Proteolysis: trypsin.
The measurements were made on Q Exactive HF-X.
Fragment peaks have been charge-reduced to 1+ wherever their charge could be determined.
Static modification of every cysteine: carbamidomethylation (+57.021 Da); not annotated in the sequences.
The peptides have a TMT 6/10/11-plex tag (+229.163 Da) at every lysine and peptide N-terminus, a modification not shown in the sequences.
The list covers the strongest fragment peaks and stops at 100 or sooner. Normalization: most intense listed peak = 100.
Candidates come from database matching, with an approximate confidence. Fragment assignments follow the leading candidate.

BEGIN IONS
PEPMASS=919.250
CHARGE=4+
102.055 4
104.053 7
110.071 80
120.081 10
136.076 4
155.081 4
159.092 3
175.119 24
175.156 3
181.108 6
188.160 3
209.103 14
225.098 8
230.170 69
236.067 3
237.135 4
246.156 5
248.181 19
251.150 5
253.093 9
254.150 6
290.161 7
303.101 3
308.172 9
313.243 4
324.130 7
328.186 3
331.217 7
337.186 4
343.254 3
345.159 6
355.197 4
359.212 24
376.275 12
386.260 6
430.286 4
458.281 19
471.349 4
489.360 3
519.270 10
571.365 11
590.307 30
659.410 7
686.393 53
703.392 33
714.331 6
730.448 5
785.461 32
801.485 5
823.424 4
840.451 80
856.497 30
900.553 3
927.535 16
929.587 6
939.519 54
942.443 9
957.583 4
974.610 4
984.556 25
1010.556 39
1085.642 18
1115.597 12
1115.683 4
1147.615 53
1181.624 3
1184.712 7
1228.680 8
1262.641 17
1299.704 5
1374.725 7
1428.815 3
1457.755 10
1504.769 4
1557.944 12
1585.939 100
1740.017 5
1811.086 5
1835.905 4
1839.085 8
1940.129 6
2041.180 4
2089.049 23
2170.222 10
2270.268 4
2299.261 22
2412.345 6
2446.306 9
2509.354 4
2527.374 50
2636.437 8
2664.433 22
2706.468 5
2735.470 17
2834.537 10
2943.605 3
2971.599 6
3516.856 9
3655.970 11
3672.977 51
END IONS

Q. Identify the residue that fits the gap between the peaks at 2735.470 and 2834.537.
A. The two peaks differ by 99.067; this matches valine (V), residue mass 99.068.

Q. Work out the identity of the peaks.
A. 102.055 imm(E), 104.053 imm(M), 110.071 imm(H), 155.081 int(PG), 175.119 y1+, 181.108 int(HA-CO), 209.103 int(HA), 225.098 int(DH-CO), 230.170 intact tag, 237.135 int(VH), 246.156 y2+, 251.150 int(HL), 253.093 int(DH), 254.150 int(PGV), 308.172 int(HAV), 324.130 int(DHA), 328.186 int(VLD), 331.217 a1+, 345.159 int(LAC), 355.197 int(PGVT), 359.212 b1+, 430.286 a2+, 458.281 b2+, 471.349 int(IK), 519.270 y4+, 571.365 b3+, 590.307 y5+, 659.410 int(GMIK), 686.393 b4+, 703.392 y6+, 785.461 b5+, 823.424 y7-NH3+, 840.451 y7+, 856.497 b6+, 927.535 b7+, 939.519 y8+, 984.556 b8+, 1010.556 y9+, 1115.597 b9+, 1147.615 y10+, 1228.680 b10+, 1262.641 y11+, 1504.769 y13+, 1557.944 a11+, 1585.939 b11+, 1740.017 b13+, 1811.086 a14+, 1835.905 y16+, 1839.085 b14+, 1940.129 b15+, 2041.180 b16+, 2089.049 y19+, 2170.222 b17+, 2299.261 b18+, 2412.345 b19+, 2446.306 y20+, 2509.354 b20-H2O+, 2527.374 b20+, 2636.437 a21+, 2664.433 b21+, 2735.470 b22+, 2834.537 b23+, 2943.605 a24+, 2971.599 b24+

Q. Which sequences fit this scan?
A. EVLDVAAGMIKPGVTTEEIDHAVHLACIAR
Confidence in the match: near certain
Other possibilities: -

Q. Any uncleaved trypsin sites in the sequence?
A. None.

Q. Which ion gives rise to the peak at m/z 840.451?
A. That's y7+ at m/z 840.451, in other words the last 7 residues (HLACIAR), charge 1+.

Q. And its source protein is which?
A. Methionine aminopeptidase 1 (METAP1, P53582), residues 148 to 177.